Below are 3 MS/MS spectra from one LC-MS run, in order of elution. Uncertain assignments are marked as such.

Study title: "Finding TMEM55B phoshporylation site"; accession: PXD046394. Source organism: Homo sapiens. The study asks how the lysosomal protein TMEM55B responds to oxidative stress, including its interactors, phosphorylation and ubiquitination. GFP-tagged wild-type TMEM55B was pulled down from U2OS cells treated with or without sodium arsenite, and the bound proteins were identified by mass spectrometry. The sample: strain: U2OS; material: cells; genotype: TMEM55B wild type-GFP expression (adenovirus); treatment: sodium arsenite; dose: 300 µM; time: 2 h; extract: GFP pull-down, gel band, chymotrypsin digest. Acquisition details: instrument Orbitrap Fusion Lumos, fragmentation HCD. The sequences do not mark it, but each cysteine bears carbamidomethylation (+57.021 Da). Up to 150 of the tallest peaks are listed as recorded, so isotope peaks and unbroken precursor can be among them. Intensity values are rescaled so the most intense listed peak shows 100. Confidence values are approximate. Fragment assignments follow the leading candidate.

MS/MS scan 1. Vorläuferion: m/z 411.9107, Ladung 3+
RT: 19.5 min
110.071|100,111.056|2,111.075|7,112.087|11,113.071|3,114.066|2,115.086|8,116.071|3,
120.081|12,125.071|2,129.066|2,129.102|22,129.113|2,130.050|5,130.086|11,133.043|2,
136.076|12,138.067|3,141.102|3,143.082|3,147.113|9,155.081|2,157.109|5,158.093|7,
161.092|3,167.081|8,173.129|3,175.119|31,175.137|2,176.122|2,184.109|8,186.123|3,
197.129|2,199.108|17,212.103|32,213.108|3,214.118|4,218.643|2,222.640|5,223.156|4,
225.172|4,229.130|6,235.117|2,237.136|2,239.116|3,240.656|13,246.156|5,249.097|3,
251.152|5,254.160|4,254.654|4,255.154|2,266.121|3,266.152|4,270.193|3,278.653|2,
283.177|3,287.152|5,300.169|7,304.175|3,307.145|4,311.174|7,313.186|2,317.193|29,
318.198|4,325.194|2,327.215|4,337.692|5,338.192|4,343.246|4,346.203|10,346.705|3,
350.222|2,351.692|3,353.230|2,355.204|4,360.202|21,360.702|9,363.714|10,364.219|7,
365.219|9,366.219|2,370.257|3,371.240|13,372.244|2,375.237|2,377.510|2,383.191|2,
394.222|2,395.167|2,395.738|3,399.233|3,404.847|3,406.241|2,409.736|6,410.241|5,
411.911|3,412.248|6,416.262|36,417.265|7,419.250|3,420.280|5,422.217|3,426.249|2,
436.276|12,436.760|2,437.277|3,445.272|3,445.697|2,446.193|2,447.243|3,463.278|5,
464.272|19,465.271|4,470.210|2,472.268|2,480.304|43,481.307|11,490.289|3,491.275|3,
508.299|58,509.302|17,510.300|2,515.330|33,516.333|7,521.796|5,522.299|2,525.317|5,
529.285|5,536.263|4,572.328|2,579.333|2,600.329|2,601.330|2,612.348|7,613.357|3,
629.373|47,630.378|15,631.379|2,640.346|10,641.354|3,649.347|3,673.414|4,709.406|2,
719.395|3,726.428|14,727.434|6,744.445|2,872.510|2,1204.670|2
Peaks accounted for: 175.119 [y_1+ +R], 246.156 [y_2+ +A], 317.193 [y_3+ +A], 416.262 [y_4+ +V], 515.330 [y_5+ +V], 629.373 [y_6+ +N], 726.428 [y_7+ +P], 363.714 [y_7++], 270.193 [b_2+ +RL], 371.240 [b_3+ +T], 186.123 [b_3++], 508.299 [b_4+ +H], 254.654 [b_4++], 719.395 [b_6+ +PN], 360.202 [b_6++], 409.736 [b_7++ +V], 157.109 [y_1-H2O+], 158.093 [y_1-NH3+], 229.130 [y_2-NH3+], 300.169 [y_3-NH3+], 399.233 [y_4-NH3+], 612.348 [y_6-NH3+], 709.406 [y_7-NH3+], 355.204 [y_7-NH3++], 353.230 [b_3-H2O+], 490.289 [b_4-H2O+], 491.275 [b_4-NH3+], 351.692 [b_6-NH3++], 521.796 [b_10-NH3++], 129.113 [a_1+], 343.246 [a_3+], 480.304 [a_4+], 411.911 [prec+++], 115.086 [internal AA-CO], 143.082 [internal AA], 184.109 [internal PN-CO], 212.103 [internal PN], 214.118 [internal NV], 235.117 [internal HP], 239.116 [internal TH], 311.174 [internal PNV], 313.186 [internal NVV], 410.241 [internal PNVV], 110.071 [imm(H)], 112.087 [imm(R-NH3)], 111.075 [imm(H) isotope], 176.122 [y_1+ isotope], 213.108 [internal PN isotope], 255.154 [b_4++ isotope], 318.198 [y_3+ isotope], 360.702 [b_6++ isotope], 364.219 [y_7++ isotope], 372.244 [b_3+ isotope], 417.265 [y_4+ isotope], 481.307 [a_4+ isotope], 509.302 [b_4+ isotope], 510.300 [b_4+ 2nd isotope], 516.333 [y_5+ isotope], 522.299 [b_10-NH3++ isotope], 613.357 [y_6-NH3+ isotope], 630.378 [y_6+ isotope], 631.379 [y_6+ 2nd isotope], 727.434 [y_7+ isotope]
Proposed peptide: RLTHPNVVAAR
Estimated probability: 99%
Calculated mass: 1232.7102 Da; Mass error: +0.1 ppm; Share of listed intensity explained: 65%; Cleavages seen: 9 of 10; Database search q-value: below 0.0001

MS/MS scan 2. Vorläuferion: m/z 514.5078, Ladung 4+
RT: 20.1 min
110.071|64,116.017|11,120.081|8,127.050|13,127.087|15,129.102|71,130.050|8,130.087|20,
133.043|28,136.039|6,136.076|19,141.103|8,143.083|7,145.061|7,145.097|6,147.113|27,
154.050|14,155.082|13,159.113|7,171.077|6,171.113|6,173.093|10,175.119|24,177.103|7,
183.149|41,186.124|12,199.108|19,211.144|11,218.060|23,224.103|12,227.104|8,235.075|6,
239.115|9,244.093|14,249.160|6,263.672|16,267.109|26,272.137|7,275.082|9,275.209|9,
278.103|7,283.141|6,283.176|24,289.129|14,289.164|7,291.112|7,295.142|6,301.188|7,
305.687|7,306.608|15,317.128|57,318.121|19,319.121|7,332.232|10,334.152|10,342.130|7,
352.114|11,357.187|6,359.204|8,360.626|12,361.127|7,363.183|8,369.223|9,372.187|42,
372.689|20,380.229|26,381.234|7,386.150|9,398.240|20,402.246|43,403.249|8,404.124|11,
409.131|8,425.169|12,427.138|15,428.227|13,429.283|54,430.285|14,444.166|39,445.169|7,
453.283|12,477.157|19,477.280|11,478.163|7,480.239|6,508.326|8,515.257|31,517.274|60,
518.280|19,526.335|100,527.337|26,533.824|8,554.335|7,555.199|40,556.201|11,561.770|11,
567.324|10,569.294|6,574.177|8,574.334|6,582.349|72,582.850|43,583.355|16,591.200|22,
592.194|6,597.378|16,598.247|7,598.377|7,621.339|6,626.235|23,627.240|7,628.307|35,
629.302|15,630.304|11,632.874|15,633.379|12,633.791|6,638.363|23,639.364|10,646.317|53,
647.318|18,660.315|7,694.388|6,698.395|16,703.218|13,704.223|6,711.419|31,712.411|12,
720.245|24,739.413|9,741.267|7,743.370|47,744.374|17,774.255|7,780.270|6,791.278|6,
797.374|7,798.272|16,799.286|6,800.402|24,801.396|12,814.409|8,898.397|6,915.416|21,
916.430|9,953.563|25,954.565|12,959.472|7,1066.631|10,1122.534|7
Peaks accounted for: 175.119 [y_1+ +R], 369.223 [y_3+ +PP], 743.370 [y_7+], 372.187 [y_7++], 800.402 [y_8+ +G], 628.307 [b_10++], 363.183 [y_7-H2O++], 372.689 [y_7++ isotope], 744.374 [y_7+ isotope]
Proposed peptide: KRDQEQVELEGESSAPPR
Estimated probability: 40%
Looks chimeric with: SM(ox)SVYCTPNKPSR (3+), giving 235.075 [b_2+], 359.204 [y_3+], 698.395 [y_6+], 959.472 [y_8+], 1122.534 [y_9+]

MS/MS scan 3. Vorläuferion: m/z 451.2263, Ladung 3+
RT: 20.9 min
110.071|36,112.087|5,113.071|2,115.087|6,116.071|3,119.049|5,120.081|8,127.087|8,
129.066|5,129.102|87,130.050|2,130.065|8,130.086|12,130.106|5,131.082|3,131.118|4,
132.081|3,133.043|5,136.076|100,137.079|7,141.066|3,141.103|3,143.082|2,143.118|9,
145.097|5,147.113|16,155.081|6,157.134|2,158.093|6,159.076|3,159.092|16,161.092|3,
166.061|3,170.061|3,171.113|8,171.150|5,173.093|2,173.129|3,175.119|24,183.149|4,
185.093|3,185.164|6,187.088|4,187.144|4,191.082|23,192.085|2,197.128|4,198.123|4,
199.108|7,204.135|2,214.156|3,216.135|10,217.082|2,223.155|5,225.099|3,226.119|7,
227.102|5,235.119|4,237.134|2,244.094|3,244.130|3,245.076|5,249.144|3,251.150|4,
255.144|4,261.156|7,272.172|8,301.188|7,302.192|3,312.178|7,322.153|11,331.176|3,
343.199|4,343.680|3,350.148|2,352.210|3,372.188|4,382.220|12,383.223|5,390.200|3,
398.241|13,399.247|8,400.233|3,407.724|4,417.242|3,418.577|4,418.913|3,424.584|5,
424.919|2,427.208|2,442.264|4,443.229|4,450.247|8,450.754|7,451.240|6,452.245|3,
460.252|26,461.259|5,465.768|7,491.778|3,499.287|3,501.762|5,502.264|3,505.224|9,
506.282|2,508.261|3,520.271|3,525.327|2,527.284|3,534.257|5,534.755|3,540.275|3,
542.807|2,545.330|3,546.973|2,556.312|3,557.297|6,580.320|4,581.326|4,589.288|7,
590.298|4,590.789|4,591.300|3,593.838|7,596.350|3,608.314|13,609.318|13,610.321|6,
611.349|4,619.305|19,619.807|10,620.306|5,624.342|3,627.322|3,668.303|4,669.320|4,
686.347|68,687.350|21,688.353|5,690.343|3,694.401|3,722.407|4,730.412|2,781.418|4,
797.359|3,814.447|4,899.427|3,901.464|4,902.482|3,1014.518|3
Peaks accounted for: 175.119 [y_1+ +R], 460.252 [y_4+ +PST], 589.288 [y_5+ +E], 686.347 [y_6+ +P], 343.680 [y_6++], 814.447 [y_7+ +K], 407.724 [y_7++], 901.464 [y_8+ +S], 501.762 [y_9++ +T], 350.148 [b_2+ +YW], 158.093 [y_1-NH3+], 443.229 [y_4-NH3+], 669.320 [y_6-NH3+], 322.153 [a_2+], 112.087 [imm(R-NH3)], 136.076 [imm(Y)], 159.092 [imm(W)], 137.079 [imm(Y) isotope], 461.259 [y_4+ isotope], 502.264 [y_9++ isotope], 687.350 [y_6+ isotope], 688.353 [y_6+ 2nd isotope]
Proposed peptide: YWTSKPEPSTR
Estimated probability: 99%
Calculated mass: 1350.6568 Da; Mass error: +0.2 ppm; Share of listed intensity explained: 31%; Cleavages seen: 7 of 10; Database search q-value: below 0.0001
Looks chimeric with: RPAGPELQTPPGK (3+), giving 147.113 [y_1+], 204.135 [y_2+], 301.188 [y_3+], 382.220 [b_4+], 398.241 [y_4+], 499.287 [y_5+], 608.314 [b_6+]